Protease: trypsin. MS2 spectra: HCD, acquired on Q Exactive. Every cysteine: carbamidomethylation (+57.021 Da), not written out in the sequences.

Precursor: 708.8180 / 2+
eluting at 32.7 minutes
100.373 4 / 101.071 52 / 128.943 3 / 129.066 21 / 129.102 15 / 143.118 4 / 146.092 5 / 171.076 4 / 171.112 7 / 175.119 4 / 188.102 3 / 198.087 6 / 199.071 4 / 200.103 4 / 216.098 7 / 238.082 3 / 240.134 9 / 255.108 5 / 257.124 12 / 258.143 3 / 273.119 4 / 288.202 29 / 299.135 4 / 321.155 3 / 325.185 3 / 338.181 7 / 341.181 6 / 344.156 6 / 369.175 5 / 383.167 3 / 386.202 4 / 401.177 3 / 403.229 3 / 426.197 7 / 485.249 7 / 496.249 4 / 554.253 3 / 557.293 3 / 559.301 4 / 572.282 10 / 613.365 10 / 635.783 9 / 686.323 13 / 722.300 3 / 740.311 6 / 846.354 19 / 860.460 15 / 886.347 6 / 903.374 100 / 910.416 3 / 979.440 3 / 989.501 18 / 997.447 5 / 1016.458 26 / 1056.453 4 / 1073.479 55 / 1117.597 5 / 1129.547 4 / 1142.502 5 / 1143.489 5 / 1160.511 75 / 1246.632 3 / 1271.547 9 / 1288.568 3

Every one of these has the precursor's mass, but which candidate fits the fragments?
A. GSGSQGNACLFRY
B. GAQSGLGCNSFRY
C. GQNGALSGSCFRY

GAQSGLGCNSFRY, option B.

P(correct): 99%
Explained peaks:
101.071  a2
129.066  b2
143.118  int. GL-CO
171.112  int. GL
188.102  int. QS-CO
198.087  int. QS-H2O
200.103  int. AQ
216.098  int. QS
240.134  int. SGL-H2O
255.108  int. QSG-H2O
257.124  b3
258.143  int. SGL
273.119  int. QSG
321.155  y2-NH3
338.181  y2
344.156  b4
383.167  b5-H2O
386.202  int. QSGL
401.177  b5
485.249  y3
496.249  b6-H2O
554.253  b7-NH3
572.282  y4
635.783  y11-H2O²⁺
686.323  y5
846.354  y6
886.347  y7-NH3
903.374  y7
1016.458  y8
1056.453  y9-NH3
1073.479  y9
1142.502  y10-H2O
1143.489  y10-NH3
1160.511  y10
1271.547  y11-NH3
1288.568  y11